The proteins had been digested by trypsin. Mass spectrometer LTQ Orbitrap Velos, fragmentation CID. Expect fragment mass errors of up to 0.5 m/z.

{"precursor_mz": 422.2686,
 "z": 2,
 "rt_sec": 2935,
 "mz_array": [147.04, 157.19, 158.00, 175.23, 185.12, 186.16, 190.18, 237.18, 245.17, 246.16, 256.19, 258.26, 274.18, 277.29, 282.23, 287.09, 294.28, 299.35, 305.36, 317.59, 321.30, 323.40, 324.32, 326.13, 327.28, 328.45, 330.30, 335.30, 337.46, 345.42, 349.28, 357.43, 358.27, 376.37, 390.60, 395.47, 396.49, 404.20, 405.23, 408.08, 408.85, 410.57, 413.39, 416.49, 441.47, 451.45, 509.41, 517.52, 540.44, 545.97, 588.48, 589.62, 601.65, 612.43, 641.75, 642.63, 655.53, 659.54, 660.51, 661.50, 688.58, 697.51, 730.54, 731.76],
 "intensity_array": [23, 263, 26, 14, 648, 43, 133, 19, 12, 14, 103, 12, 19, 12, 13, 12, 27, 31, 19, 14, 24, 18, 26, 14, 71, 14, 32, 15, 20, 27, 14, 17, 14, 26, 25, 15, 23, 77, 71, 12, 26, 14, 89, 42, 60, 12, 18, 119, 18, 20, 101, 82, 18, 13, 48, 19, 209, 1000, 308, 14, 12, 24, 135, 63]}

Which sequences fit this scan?
LAAALSGIK
Conf.: very high

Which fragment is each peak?
147.04 -> y(1), 404.20 -> y(4), 517.52 -> y(5), 588.48 -> y(6), 659.54 -> y(7), 330.30 -> y(7) 2+, 730.54 -> y(8), 185.12 -> b(2), 256.19 -> b(3), 327.28 -> b(4), 697.51 -> b(8), 157.19 -> a(2), 413.39 -> precursor-H2O 2+, 660.51 -> y(7) 13C